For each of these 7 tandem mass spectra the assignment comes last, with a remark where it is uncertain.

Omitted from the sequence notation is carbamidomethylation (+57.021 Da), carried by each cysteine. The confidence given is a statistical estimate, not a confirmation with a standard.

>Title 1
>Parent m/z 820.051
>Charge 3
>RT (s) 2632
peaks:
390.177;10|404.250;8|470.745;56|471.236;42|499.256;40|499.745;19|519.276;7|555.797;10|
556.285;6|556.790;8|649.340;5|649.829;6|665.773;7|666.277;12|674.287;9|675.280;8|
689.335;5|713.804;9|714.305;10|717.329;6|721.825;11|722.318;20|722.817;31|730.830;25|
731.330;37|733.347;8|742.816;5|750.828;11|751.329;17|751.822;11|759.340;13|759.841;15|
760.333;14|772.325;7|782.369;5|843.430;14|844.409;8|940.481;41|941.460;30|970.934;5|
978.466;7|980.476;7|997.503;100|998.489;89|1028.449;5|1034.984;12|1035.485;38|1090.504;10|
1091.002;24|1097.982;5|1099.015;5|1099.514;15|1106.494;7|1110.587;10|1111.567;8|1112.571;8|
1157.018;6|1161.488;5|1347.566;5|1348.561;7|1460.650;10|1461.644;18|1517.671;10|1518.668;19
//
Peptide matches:
  NFQNGKDQNDWIGPPNNN[+0.9840]GVTK, probability 85%
Bond coverage: 10 of 21
Precursor neutral mass: 2457.131 Da
What each peak is: y10 998.489; y9²⁺ 471.236; b12²⁺ iso1 731.330; b12-NH3²⁺ iso1 722.817; y9 941.460; b12²⁺ 730.830; y20-NH3²⁺ iso1 1091.002; b12-NH3²⁺ 722.318; y10²⁺ 499.745; b13-NH3²⁺ iso1 751.329; b13²⁺ iso1 759.841; b13²⁺ 759.340; y19²⁺ 1034.984; b11-NH3²⁺ iso1 666.277; b13-NH3²⁺ 750.828; b12-H2O²⁺ 721.825; y20-NH3²⁺ 1090.504; b3 390.177; b12 1460.650; b13 1517.671; b11²⁺ 674.287; y8 844.409; y11 iso1 1112.571; y11²⁺ iso1 556.790; y11 1111.567; y4 404.250; b11-NH3²⁺ 665.773; y5 519.276; y10-H2O 980.476; b11 iso1 1348.561; y11²⁺ 556.285; b10 1161.488; y20²⁺ 1099.015; b9-H2O 1028.449; b6 689.335; b11 1347.566

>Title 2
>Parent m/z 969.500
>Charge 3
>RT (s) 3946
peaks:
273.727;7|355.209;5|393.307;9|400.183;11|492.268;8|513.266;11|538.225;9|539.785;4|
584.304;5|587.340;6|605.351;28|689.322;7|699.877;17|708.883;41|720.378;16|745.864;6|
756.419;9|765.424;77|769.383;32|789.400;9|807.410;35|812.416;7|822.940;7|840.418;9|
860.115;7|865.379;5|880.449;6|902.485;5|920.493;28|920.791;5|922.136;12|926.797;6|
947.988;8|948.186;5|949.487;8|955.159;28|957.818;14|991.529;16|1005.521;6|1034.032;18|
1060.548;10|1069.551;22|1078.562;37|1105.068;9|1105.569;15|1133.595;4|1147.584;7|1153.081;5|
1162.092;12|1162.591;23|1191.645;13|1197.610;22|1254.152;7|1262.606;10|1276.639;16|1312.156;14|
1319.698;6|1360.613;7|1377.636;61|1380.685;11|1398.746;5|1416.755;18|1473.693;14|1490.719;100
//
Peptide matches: no peptide assigned
Precursor neutral mass: 2905.478 Da

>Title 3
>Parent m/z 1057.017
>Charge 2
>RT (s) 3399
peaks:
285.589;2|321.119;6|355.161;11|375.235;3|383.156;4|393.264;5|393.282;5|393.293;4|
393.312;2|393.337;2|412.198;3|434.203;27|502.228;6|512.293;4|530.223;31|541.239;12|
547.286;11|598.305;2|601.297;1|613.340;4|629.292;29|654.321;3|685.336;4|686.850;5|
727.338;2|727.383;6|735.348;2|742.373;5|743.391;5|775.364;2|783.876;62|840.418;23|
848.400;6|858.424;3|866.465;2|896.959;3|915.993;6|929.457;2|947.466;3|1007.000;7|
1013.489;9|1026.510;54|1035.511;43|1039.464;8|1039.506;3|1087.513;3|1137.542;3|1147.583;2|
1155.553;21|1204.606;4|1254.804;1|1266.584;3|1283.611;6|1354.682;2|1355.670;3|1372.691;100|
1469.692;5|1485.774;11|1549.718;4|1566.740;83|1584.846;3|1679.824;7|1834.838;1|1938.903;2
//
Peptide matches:
  [+43.0058]-GGYILPWQEPAMNTHLSR, probability 80%
Precursor neutral mass: 2112.019 Da
What each peak is: y13 1566.740; y13²⁺ 783.876; y9 1026.510; b4 434.203; y14²⁺ 840.418; y10 1155.553; PWQE internal 541.239; QEP internal 355.161; b5 547.286; y17²⁺ 1007.000; y14 1679.824; b3 321.119; y11 1283.611; y6 727.383; y12 1469.692; y13-NH3 1549.718; y5 613.340; y4 512.293; y11-NH3 1266.584; y15²⁺ 896.959; y7 858.424; b9 1087.513; y3 375.235; y10-H2O 1137.542; PWQ internal 412.198; y13-NH3²⁺ 775.364; y12²⁺ 735.348; b17 1938.903; y8 929.457; b16-NH3 1834.838

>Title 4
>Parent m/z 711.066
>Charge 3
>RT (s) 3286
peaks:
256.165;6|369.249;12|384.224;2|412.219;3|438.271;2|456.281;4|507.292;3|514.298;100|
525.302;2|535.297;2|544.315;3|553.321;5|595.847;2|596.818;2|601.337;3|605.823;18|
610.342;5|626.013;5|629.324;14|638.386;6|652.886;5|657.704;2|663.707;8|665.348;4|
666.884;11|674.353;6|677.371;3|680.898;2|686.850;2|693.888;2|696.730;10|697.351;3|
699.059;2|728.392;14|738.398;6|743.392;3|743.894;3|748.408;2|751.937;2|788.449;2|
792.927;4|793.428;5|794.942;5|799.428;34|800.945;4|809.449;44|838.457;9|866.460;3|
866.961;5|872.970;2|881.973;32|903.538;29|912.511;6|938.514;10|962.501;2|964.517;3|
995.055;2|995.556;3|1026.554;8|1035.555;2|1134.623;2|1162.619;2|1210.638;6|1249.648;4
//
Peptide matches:
  [+43.0058]-VLLSSLKHPSNIAVDPIER, probability 80%
Precursor neutral mass: 2130.176 Da
What each peak is: y4 514.298; b15²⁺ 809.449; y7 799.428; y16²⁺ 881.973; b8-H2O 903.538; y11²⁺ 605.823; y6 728.392; y5 629.324; b3 369.249; b12²⁺ 666.884; y17²⁺ 938.514; y15²⁺ 838.457; y9 1026.554; y18³⁺ 663.707; b2 256.165; b6-H2O 638.386; y12²⁺ 674.353; y11 1210.638; y13²⁺ 738.398; y8 912.511; y14²⁺ 794.942; b10²⁺ 553.321; y17³⁺ 626.013; b11²⁺ 610.342; b4 456.281; y12-H2O²⁺ 665.348; b10-H2O²⁺ 544.315; PSNI internal 412.219; y18²⁺ iso1 995.556; b11-H2O²⁺ 601.337; b5-H2O 525.302; y16-H2O²⁺ 872.970; b14²⁺ 751.937; y11-H2O²⁺ 596.818; b13-NH3²⁺ 693.888; b4-H2O 438.271; y18²⁺ 995.055

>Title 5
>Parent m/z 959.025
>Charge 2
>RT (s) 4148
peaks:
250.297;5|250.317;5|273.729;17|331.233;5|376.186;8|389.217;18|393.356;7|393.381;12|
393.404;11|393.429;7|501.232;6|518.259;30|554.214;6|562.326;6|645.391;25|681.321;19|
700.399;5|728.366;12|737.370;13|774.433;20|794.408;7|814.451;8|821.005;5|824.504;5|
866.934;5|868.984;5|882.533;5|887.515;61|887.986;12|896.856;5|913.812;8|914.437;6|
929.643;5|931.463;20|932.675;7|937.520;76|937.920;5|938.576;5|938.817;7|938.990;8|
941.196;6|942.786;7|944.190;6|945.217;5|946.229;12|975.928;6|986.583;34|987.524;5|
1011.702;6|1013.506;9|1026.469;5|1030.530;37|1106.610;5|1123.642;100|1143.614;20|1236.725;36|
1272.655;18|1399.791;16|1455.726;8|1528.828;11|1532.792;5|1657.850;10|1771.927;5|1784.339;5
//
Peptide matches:
  [+43.0058]-VFVEYIHVLENSLALK, probability 80%
Precursor neutral mass: 1916.035 Da
What each peak is: y10 1123.642; y8 887.515; b8 1030.530; y11 1236.725; y9 986.583; b4 518.259; y6 645.391; y7 774.433; b9 1143.614; b7 931.463; b5 681.321; b10 1272.655; b3 389.217; y12 1399.791; b12²⁺ 737.370; b12-H2O²⁺ 728.366; y15²⁺ 887.986; y13 1528.828; b14 1657.850; y14²⁺ 814.451; FVE internal 376.186; b12-H2O 1455.726; b6 794.408; y10²⁺ 562.326; y10-NH3 1106.610; y3 331.233; y12²⁺ 700.399

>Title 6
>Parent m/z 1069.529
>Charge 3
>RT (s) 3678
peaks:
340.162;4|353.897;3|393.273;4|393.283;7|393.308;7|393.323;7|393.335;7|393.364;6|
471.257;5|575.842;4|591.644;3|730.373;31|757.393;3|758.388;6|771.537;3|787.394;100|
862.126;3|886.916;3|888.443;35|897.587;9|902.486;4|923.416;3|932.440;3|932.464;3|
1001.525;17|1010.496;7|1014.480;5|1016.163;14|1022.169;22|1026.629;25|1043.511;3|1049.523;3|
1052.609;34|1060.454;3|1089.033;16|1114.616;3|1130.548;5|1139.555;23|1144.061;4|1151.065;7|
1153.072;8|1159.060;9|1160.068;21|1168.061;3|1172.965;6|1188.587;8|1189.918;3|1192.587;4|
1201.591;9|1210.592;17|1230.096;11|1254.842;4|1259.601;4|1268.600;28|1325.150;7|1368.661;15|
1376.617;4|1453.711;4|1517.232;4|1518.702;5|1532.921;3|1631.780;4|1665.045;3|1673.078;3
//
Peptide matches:
  [+43.0058]-VGTGLSLCAQGCSAILDTGTSLITGPSEEIR, probability 35%
Precursor neutral mass: 3205.565 Da
What each peak is: y7 787.394; y8 888.443; y6 730.373; y24²⁺ 1268.600; y30³⁺ 1022.169; y9 1001.525; y21²⁺ 1089.033; y26²⁺ 1368.661; y23²⁺ 1188.587; y22²⁺ 1153.072; y25²⁺ 1325.150; b15 1518.702; b5 471.257; y24-H2O²⁺ 1259.601; b16 1631.780; y28²⁺ 1453.711; y22-H2O²⁺ 1144.061; b4-H2O 340.162; y10 1114.616

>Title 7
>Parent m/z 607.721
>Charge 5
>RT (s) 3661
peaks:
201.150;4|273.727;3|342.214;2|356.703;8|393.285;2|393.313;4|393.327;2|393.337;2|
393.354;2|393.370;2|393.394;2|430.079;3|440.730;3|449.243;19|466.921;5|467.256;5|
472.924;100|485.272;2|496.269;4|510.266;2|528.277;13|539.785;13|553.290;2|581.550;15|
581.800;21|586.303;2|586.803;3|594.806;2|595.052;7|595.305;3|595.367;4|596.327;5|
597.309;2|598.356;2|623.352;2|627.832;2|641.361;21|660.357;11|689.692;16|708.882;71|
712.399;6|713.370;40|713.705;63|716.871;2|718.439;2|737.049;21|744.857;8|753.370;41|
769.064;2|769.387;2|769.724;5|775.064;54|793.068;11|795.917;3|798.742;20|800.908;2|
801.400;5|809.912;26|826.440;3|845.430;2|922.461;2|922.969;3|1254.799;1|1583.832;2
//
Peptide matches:
  [+43.0058]-KVADALANAAGHLDDLPGALSALSDLHAHK, probability 35%
Precursor neutral mass: 3033.569 Da
What each peak is: y14³⁺ 472.924; y14²⁺ 708.882; y21³⁺ iso1 713.705; y23³⁺ 775.064; b15²⁺ 753.370; y21³⁺ 713.370; b16²⁺ 809.912; y22³⁺ 737.049; b12²⁺ 581.800; b6 641.361; y24³⁺ 798.742; b9²⁺ 449.243; y20³⁺ 689.692; b5 528.277; y10²⁺ 539.785; y13²⁺ 660.357; b15-NH3²⁺ 744.857; b7²⁺ 356.703; b7 712.399; y11²⁺ 596.327; b16-NH3²⁺ 801.400; y9²⁺ 496.269; b8 826.440; b19²⁺ iso1 922.969; b9-NH3²⁺ 440.730; b19²⁺ 922.461; b5-H2O 510.266; b3 342.214; b6-H2O 623.352; b16-H2O²⁺ 800.908

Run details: Source organism: Mus musculus. Urinary exosomes from five humanized sickle cell disease (Townes) mice were compared at 2 months (no albuminuria) and 4 months (albuminuria) of age. The aim was to find proteins whose excretion rises with albuminuria as candidate biomarkers of sickle nephropathy. Each sample was run in triplicate with label-free quantitation. The sample was digested using trypsin. Measured on LTQ Orbitrap (CID).